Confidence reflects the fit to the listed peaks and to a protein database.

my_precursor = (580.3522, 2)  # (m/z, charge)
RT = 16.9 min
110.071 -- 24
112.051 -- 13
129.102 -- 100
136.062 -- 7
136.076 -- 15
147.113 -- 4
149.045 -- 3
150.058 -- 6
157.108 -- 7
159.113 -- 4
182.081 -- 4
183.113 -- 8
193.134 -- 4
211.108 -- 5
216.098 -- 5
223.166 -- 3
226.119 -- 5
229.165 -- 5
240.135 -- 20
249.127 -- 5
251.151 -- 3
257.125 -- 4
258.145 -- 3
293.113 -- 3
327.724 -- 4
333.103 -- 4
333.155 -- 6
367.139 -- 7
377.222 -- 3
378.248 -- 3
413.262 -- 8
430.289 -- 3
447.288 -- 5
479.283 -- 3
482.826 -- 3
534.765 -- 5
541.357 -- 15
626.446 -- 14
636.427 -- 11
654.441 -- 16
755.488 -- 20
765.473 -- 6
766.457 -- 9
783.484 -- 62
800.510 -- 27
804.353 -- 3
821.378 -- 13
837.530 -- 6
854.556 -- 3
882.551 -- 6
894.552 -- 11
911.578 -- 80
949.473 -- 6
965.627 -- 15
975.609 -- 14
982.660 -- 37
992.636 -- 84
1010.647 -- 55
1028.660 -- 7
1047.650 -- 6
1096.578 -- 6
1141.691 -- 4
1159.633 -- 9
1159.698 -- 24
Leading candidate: RQKKLEKVM
Certainty: high
Modifications: none; Elemental formula: C50H94N16O13S; Calculated monoisotopic mass: 1158.6907 Da; Precursor error: -0.7 ppm; Bonds covered: 6 of 8; From protein: Serine/threonine-protein kinase 38 (STK38, Q15208); Protein positions: 44-52; Organism: Homo sapiens; Precursor neutral mass: 1158.690 Da; Residues the ladder does not order: R1-K3
Annotation:
y1	150.06
internal-EK-H2O	240.14
y2	249.13
internal-EK	258.15
b5++	327.72
y3	377.22
b3	413.26
b7-H2O++	447.29
b4	541.36
a5	626.45
b5-H2O	636.43
b5	654.44
a6	755.49
b6-H2O	765.47
b6-NH3	766.46
b6	783.48
b7-NH3	894.55
b7	911.58
b8-H2O	992.64
b8	1010.65
prec	1159.70

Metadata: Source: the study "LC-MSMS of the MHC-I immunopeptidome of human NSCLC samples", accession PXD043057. Derived from Homo sapiens. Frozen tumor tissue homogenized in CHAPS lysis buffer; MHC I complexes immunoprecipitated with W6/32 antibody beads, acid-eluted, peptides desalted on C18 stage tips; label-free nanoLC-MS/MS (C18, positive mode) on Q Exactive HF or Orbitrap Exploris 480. Sample details: material: lung tumor tissue; clinical group: non-small cell lung carcinoma; extract: MHC class I immunoprecipitation (W6/32), eluted peptides. Protease: none.